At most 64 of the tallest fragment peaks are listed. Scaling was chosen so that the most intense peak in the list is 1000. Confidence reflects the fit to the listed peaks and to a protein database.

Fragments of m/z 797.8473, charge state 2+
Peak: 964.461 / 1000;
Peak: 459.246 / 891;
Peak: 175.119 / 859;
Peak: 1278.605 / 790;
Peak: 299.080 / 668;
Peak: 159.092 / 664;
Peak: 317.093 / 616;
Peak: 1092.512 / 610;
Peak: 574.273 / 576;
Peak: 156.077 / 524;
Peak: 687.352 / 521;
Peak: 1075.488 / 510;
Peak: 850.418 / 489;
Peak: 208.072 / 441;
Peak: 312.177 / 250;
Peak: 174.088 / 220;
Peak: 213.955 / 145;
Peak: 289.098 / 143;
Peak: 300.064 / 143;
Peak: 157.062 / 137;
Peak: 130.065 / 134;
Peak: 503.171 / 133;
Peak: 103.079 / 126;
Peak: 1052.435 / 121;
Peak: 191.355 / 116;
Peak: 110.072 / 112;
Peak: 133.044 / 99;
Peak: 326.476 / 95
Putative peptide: (ac)-NC(cam)WQNYLDFHR
Assignment confidence: 90%
Modified residues: acetylation on the N-terminus and carbamidomethylation on C2; Formula: C71H95N21O20S; Error: +1.1 ppm; Intensity explained: 83%; Bonds covered: 10 of 10; Source protein: Cytochrome c oxidase subunit 6B1 (COX6B1, P14854); Organism: Homo sapiens
Peak assignments: 175.119 (y1) | 312.177 (y2) | 459.246 (y3) | 574.273 (y4) | 687.352 (y5) | 850.418 (y6) | 964.461 (y7) | 1092.512 (y8) | 1278.605 (y9) | 157.062 (b1) | 317.093 (b2) | 503.171 (b3) | 1075.488 (y8-NH3) | 299.080 (b2-H2O) | 300.064 (b2-NH3) | 289.098 (a2) | 110.072 (imm(H)) | 133.044 (imm(C(cam))) | 159.092 (imm(W))

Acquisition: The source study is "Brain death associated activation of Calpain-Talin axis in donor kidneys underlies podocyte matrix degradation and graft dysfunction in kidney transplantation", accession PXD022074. Species sampled: Homo sapiens. The sample: run type: fraction series; material: kidney cortex biopsy, pooled; fraction: gel slice 24. Proteins were digested with trypsin. Instrument of acquisition: Q Exactive HF.